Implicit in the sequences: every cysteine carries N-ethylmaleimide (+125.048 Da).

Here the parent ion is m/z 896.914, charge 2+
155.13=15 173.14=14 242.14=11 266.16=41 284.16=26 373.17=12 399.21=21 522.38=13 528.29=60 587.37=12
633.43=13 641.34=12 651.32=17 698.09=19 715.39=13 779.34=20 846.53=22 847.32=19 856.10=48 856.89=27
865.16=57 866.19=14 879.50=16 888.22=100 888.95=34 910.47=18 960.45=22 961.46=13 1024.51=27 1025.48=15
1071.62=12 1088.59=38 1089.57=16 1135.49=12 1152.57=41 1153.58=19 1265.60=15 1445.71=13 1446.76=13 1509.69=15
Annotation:
precursor-18^2	888.22
b4	528.29
b2-18	266.16
y9	1152.57
y8	1024.51
b2	284.16
b3	399.21
y6	779.34
y9+i	1153.58
y11^2	698.09
y7	910.47
y5	651.32
y8+i	1025.48
y10	1265.60
y12	1509.69
y10^2	633.43
y4	522.38
y9-17	1135.49
b5	641.34
Ranking:
#1 (ac)-LQDEIQNMKEEM(ox)AR (85%)
#2 other (15%)
Modifications: acetylation on the N-terminus and oxidation on M12
Elemental formula: C72H121N21O28S2
Calculated mass: 1791.8131 Da
Matched intensity: 53%
Backbone bonds with an ion: 9 of 13
Neutral mass: 1791.813 Da

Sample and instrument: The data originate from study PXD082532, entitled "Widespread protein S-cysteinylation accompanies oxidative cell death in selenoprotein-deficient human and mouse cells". Species in the dataset: Homo sapiens and Mus musculus. Recorded for this sample: extract: in-gel tryptic digest. Protein digestion was performed with trypsin. Instrument: Orbitrap Fusion Lumos, HCD. Expect fragment mass errors of up to 0.5 m/z.